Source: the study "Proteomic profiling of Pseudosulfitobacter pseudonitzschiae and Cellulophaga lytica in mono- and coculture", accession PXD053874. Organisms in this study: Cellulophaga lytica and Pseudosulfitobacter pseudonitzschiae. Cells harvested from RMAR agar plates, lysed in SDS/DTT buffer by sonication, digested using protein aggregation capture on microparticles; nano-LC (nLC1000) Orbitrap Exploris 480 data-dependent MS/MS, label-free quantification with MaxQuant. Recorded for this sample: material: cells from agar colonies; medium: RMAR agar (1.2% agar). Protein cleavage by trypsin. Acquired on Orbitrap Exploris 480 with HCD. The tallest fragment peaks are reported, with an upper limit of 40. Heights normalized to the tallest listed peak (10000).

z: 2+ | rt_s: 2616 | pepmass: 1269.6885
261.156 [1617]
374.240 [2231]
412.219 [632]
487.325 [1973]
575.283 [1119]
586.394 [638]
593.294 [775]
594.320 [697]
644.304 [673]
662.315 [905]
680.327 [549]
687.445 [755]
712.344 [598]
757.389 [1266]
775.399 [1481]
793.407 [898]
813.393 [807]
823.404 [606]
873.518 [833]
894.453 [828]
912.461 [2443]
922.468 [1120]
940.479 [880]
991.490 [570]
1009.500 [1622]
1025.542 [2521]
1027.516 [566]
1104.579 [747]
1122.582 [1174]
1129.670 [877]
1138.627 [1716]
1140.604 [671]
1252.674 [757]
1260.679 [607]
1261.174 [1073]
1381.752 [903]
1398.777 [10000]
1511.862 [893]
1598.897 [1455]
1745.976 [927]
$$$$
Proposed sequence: VTAGTYSLFSIPGDKQWTVILNK (very high)
Chemical formula: C118H184N28O34
Theoretical neutral mass: 2537.3530 Da
Precursor mass error: +3.7 ppm
Explained intensity: 73%
Backbone bonds with an ion: 13 of 22
From protein: Asparagine synthetase B (Celly_2289, F0RGB8)
Protein positions: 96-118
Measured neutral mass: 2537.362 Da
Peaks accounted for: 261.156 -> y2; 374.240 -> y3; 412.219 -> b5-18; 487.325 -> y4; 575.283 -> b6-18; 586.394 -> y5; 593.294 -> b6; 662.315 -> b7-18; 680.327 -> b7; 687.445 -> y6; 712.344 -> int(PGDKQW); 775.399 -> b8-18; 793.407 -> b8; 873.518 -> y7; 922.468 -> b9-18; 940.479 -> b9; 1009.500 -> b10-18; 1027.516 -> b10; 1122.582 -> b11-18; 1129.670 -> y9; 1140.604 -> b11; 1260.679 -> prec-18^2+; 1261.174 -> prec-17^2+; 1381.752 -> y12-17; 1398.777 -> y12; 1511.862 -> y13; 1598.897 -> y14; 1745.976 -> y15